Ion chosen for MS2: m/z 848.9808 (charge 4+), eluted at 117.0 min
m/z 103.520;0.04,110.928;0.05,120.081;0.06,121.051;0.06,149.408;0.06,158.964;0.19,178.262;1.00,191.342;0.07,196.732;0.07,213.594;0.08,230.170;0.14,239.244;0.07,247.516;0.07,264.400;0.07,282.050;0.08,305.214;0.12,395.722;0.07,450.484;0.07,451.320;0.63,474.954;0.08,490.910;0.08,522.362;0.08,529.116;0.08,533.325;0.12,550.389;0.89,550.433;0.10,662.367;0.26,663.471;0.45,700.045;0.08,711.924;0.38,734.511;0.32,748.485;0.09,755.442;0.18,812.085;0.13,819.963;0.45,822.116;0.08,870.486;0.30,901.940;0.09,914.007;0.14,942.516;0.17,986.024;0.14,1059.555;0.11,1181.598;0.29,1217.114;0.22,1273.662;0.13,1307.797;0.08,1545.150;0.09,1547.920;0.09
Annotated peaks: 451.320 y1, 550.389 y2, 663.471 y3, 734.511 y4, 533.325 b2, 662.367 b3, 711.924 b7^2, 755.442 b8^2, 819.963 b9^2, 870.486 b10^2, 914.007 b11^2, 942.516 b12^2, 986.024 b13^2, 1059.555 b14^2, 1181.598 b16^2, 1217.114 b17^2, 1273.662 b18^2, 120.081 imm F, 305.214 whole tag
Match: (tmtpro)-DIEQSIK(tmtpro)SETSGSFEDALLAIVK(tmtpro)
Estimated confidence: 99%
Formula: C132[13C]21H253N29[15N]6O49
Calculated monoisotopic mass: 3391.8908 Da
Precursor error: +1.0 ppm
Matched intensity: 62%
Bond coverage: 17 of 22
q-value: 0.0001
Neutral mass: 3391.894 Da
Order not shown by the fragments: D1-I2, Q4-K7, E15-D16

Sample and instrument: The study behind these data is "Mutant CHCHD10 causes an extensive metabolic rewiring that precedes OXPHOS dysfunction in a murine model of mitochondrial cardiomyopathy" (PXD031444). The sample was prepared from Mus musculus. Experimental condition: material: heart. Enzyme: trypsin. Acquisition: HCD on Orbitrap Fusion Lumos.